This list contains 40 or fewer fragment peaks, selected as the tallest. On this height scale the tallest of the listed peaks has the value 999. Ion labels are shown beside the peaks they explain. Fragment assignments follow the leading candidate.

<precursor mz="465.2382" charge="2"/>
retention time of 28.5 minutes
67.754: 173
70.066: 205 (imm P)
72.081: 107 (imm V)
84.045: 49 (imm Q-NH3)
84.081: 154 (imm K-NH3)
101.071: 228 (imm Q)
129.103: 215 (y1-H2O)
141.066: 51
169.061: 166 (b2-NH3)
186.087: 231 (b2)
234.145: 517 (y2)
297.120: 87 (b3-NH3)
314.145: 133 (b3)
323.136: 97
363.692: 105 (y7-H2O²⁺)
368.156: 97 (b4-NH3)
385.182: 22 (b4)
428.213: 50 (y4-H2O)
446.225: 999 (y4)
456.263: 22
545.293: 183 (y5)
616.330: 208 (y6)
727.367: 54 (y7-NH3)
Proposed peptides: {"ANQAVPDSK": "99%"}
Mods: none
Theoretical neutral mass: 928.4614 Da
Error: +0.5 ppm
Share of listed intensity explained: 92%
Cleavages seen: 5 of 8
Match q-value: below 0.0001

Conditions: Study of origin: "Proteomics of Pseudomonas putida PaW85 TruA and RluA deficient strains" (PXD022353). The material is from Pseudomonas putida KT2440. The sample: strain: PaW85 (KT2440 isogenic); material: whole cells; genotype: truA deletion; medium: M9 glucose + casamino acids; time: mid-log phase. The proteins underwent trypsin digestion. The spectra were recorded on LTQ Orbitrap XL.